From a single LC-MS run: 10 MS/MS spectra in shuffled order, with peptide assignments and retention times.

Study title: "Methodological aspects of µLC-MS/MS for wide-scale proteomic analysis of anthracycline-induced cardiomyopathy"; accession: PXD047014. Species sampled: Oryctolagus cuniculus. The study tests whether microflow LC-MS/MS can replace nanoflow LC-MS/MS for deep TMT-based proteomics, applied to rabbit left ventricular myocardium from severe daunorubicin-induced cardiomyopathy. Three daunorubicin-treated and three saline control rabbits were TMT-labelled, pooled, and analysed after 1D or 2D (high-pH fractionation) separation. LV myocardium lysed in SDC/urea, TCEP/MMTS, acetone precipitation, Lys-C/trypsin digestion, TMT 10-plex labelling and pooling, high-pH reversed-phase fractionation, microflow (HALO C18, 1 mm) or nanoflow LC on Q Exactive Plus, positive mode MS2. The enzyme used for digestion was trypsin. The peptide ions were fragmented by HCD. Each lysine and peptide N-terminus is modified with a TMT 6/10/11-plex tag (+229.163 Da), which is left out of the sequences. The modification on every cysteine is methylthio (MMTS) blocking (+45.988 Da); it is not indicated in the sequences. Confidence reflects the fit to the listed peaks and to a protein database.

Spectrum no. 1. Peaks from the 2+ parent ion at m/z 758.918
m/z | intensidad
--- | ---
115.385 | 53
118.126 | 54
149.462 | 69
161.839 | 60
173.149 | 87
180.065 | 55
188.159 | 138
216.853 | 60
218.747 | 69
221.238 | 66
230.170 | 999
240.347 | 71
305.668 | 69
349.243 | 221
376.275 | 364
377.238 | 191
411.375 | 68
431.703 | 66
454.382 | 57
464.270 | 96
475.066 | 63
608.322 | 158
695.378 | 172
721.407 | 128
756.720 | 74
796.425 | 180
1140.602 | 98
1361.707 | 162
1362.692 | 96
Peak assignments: y1 +K 376.28, y4 +GCI 695.38, y5 +T 796.43, y9 1140.60, b1 +F 377.24, b2 +S 464.27, b4 +SG 608.32, b5 +I 721.41, a1 349.24, whole tag 230.17
First choice: FSSGITGCIK 99%
Elution time: 72.7 minutes

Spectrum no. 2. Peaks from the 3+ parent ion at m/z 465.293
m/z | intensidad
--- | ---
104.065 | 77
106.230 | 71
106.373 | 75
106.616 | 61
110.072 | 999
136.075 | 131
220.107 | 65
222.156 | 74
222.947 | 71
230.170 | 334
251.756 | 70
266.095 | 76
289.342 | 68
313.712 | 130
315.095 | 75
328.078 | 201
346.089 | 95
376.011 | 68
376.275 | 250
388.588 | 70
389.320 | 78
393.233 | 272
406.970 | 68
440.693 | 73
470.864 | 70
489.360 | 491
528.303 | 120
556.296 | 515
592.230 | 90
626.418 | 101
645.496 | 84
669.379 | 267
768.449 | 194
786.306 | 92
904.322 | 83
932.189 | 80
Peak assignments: y1 +K 376.28, y2 +L 489.36, y3 +H 626.42, y3++ 313.71, b1 +Y 393.23, b2 +Y 556.30, b3 +I 669.38, b4 +V 768.45, a2 528.30, Imm-H 110.07, Imm-Y 136.08, whole tag 230.17
First choice: YYIVHLK 99%
Elution time: 61.0 minutes

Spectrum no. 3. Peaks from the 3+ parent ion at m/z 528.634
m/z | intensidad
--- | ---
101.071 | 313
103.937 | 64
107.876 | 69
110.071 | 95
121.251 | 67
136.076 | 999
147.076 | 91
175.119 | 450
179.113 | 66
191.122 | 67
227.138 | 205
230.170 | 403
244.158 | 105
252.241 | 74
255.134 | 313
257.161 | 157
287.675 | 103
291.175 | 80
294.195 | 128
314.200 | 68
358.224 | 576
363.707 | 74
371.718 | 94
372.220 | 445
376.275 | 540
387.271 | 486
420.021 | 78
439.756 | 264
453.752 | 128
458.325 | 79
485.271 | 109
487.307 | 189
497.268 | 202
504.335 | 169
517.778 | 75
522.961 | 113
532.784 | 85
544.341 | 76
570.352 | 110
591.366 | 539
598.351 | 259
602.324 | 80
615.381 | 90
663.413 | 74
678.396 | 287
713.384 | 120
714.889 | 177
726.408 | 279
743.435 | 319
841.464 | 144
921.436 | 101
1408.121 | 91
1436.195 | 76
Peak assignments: y1 +K 376.28, y2 +Q 504.34, y3 +S 591.37, y4 +S 678.40, y5 +Y 841.46, y6++ +Q 485.27, b3 +RGT 544.34, b4 +A 615.38, b5 +Q 743.44, b5++ 372.22, b6++ +Y 453.75, b7++ +S 497.27, y2-NH3 487.31, y2-NH3++ 244.16, y3-NH3++ 287.68, b4-NH3 598.35, b5-NH3 726.41, b5-NH3++ 363.71, precursor-NH3+++ 522.96, Imm-Q 101.07, Imm-Y 136.08, whole tag 230.17
First choice: RGTAQYSSQK 99%
Elution time: 23.7 minutes

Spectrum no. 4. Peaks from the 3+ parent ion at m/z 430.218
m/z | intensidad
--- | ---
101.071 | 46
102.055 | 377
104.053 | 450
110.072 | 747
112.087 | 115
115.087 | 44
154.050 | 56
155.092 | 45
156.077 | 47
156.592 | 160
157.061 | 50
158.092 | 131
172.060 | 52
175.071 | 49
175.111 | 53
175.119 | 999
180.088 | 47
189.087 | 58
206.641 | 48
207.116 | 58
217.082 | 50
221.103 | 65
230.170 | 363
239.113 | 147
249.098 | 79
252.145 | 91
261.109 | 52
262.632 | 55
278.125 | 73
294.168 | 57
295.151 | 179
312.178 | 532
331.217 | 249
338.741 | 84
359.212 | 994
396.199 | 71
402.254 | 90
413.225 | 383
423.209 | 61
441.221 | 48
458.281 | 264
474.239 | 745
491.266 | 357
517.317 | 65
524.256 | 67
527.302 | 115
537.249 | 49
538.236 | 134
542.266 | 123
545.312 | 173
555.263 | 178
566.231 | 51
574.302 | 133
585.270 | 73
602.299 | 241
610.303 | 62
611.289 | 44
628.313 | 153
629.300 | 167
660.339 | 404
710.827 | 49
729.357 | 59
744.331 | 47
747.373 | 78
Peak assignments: y1 +R 175.12, y2 +H 312.18, y2++ 156.59, y3 +T 413.23, y3++ 207.12, y4 +E 542.27, y5 +S 629.30, y6 +D 744.33, b1 +E 359.21, b2 +V 458.28, b3 +S 545.31, b4 +D 660.34, b5 +S 747.37, y1-NH3 158.09, y2-H2O 294.17, y2-NH3 295.15, y3-NH3 396.20, y4-H2O 524.26, y4-H2O++ 262.63, y5-H2O 611.29, b3-H2O 527.30, b5-H2O 729.36, a1 331.22, a3 517.32, internal SE-CO 189.09, internal SE 217.08, internal TH-H2O 221.10, internal TH 239.11, Imm-E 102.06, Imm-H 110.07, Imm-R-NH3 112.09, whole tag 230.17
First choice: EVSDSETHR 99%
Elution time: 13.6 minutes

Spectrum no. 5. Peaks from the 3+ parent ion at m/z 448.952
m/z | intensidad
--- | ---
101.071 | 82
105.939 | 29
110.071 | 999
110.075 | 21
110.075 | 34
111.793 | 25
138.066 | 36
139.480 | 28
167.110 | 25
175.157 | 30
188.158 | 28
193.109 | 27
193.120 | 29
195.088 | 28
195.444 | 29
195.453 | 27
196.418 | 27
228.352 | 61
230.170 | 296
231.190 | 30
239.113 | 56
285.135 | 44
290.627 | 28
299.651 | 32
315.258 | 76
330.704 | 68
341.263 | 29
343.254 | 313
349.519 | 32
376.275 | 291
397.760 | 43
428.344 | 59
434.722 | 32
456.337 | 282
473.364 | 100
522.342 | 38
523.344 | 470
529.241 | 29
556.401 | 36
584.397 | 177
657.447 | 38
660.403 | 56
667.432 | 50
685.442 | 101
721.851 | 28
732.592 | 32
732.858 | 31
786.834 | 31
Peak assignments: y1 +K 376.28, y2 +F 523.34, y3 +H 660.40, y3++ 330.70, b1 +L 343.25, b2 +L 456.34, b3 +Q 584.40, b4 +T 685.44, b4-H2O 667.43, a1 315.26, a2 428.34, a3 556.40, a4 657.45, internal TH 239.11, internal HF 285.14, Imm-Q 101.07, Imm-H 110.07, whole tag 230.17
First choice: LLQTHFK 99%
Elution time: 56.1 minutes

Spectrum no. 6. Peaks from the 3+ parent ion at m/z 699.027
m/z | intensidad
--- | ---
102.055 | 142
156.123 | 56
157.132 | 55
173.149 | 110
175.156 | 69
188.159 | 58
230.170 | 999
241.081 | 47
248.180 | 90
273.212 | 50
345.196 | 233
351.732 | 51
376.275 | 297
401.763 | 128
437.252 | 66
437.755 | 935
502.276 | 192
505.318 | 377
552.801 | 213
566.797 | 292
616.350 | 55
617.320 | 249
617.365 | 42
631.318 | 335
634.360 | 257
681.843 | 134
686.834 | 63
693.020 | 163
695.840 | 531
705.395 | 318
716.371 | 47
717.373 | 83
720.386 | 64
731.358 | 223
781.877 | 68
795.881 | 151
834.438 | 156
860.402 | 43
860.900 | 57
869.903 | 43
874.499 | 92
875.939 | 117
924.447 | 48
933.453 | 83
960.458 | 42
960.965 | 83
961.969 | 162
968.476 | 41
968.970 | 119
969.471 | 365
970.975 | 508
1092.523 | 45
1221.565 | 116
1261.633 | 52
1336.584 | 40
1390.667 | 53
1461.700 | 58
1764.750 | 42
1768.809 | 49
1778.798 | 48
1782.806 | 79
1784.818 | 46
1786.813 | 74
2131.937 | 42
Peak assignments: y1 +K 376.28, y2 +E 505.32, y3 +E 634.36, y4 +A 705.40, y5 +E 834.44, y7 +EE 1092.52, y8 +E 1221.57, y9 +D 1336.58, y11++ +KG 875.94, b1 +D 345.20, b2++ +K 351.73, b4 +GD 874.50, b4++ 437.76, b5++ +E 502.28, b6++ +E 566.80, b7 +E 1261.63, b7++ 631.32, b8 +E 1390.67, b8++ 695.84, b9 +A 1461.70, b9++ 731.36, b10++ +E 795.88, b11++ +E 860.40, y3-H2O 616.35, b8-H2O++ 686.83, precursor-H2O+++ 693.02, Imm-E 102.06, whole tag 230.17, b11++ M+1 860.90
First choice: DKGDEEEEAEEK 99%
Elution time: 34.2 minutes

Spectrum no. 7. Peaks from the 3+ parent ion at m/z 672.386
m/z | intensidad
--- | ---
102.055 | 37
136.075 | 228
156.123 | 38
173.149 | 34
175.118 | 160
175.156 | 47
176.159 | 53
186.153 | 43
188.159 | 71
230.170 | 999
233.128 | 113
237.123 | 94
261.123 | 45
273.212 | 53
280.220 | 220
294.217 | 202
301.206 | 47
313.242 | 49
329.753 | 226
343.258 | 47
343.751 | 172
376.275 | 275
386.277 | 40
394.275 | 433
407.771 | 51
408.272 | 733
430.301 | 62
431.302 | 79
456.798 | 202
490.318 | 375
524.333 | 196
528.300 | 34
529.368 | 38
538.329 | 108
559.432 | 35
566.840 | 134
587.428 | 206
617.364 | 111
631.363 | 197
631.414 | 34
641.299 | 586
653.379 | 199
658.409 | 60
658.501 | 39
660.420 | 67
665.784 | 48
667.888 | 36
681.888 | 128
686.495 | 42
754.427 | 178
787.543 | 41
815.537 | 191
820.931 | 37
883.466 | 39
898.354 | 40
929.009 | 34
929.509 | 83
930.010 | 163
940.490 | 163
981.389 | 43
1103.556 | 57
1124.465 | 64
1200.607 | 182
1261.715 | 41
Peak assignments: y1 +K 376.28, y2 +N 490.32, y3 +Y 653.38, y4 +T 754.43, y5 +E 883.47, y6 +G 940.49, y7 +Y 1103.56, y8 +P 1200.61, b1 +K 587.43, b1++ 294.22, b2 +V 686.50, b2++ 343.75, b3 +E 815.54, b3++ 408.27, b4++ +P 456.80, b5++ +Y 538.33, b6++ +G 566.84, b7 +E 1261.72, b7++ 631.36, b8++ +T 681.89, a1 559.43, a2 658.50, a3 787.54, internal PY-CO 233.13, internal PY 261.12, Imm-E 102.06, Imm-Y 136.08, whole tag 230.17
First choice: KVEPYGETYNK 99%
Elution time: 45.6 minutes

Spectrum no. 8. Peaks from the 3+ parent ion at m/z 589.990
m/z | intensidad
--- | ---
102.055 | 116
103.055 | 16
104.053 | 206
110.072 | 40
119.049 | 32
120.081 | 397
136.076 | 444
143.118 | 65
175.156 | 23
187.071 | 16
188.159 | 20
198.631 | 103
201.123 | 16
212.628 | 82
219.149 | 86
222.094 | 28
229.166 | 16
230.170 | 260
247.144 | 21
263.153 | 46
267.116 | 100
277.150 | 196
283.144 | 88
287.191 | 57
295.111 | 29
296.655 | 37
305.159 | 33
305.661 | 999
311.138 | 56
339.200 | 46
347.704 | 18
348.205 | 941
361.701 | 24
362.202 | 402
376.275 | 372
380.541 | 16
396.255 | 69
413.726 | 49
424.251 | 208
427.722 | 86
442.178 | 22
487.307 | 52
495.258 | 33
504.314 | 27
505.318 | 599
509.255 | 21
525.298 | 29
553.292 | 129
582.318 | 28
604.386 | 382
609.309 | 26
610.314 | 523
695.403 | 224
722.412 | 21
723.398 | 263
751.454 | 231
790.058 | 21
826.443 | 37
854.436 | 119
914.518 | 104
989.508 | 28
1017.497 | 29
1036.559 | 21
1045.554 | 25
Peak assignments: y1 +K 376.28, y2 +E 505.32, y3 +V 604.39, y4 +F 751.45, y5 +Y 914.52, y6 +M 1045.55, b1 +G 287.19, b2 +H 424.25, b2++ 212.63, b3 +E 553.29, b3++ 277.15, b4 +G 610.31, b4++ 305.66, b5 +I 723.40, b5++ 362.20, b6 +M 854.44, b6++ 427.72, b7 +Y 1017.50, b7++ 509.26, y2-H2O 487.31, b4-H2O++ 296.66, a2 396.26, a3 525.30, a4 582.32, a5 695.40, a6 826.44, a7 989.51, internal EG 187.07, internal FV-CO 219.15, internal FV 247.14, internal MY-CO 267.12, internal YF-CO 283.14, internal MY 295.11, internal YF 311.14, internal MYF 442.18, Imm-E 102.06, Imm-M 104.05, Imm-H 110.07, Imm-F 120.08, Imm-Y 136.08, whole tag 230.17
First choice: GHEGIMYFVEK 99%
Elution time: 65.9 minutes

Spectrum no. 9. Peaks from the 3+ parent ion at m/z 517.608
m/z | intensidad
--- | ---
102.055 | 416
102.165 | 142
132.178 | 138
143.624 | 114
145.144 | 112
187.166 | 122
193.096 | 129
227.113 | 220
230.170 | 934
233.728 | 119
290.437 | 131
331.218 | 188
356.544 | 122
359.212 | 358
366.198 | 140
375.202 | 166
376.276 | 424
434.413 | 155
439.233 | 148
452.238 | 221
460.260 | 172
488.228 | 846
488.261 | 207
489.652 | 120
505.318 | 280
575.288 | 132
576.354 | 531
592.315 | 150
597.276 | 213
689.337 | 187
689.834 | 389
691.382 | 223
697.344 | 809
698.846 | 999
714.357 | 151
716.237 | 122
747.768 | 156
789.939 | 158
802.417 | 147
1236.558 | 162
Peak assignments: y1 +K 376.28, y2 +E 505.32, y3 +A 576.35, y4 +D 691.38, b1 +E 359.21, b3 +ES 575.29, b4++ +R 366.20, b6++ +ED 488.23, y5-H2O 802.42, b4-NH3 714.36, a1 331.22, a2 460.26, Imm-E 102.06, whole tag 230.17
First choice: EESREDAEK 99%
Elution time: 21.4 minutes

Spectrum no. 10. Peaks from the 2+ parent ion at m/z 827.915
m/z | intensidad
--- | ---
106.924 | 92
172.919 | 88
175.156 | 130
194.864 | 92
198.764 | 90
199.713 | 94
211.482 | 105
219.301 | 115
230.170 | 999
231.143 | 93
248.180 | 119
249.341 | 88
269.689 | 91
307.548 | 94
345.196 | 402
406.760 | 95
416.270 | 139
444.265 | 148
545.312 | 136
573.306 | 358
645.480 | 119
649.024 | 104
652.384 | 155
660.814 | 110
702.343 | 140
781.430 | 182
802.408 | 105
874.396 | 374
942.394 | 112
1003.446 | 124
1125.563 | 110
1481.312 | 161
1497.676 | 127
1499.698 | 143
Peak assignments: y3 +KFE 652.38, y4 +E 781.43, b1 +D 345.20, b2 +V 444.27, b3 +E 573.31, b4 +E 702.34, b6 +GD 874.40, b7 +E 1003.45, a2 416.27, a3 545.31, whole tag 230.17
First choice: DVEEGDEKFE 99%
Elution time: 45.6 minutes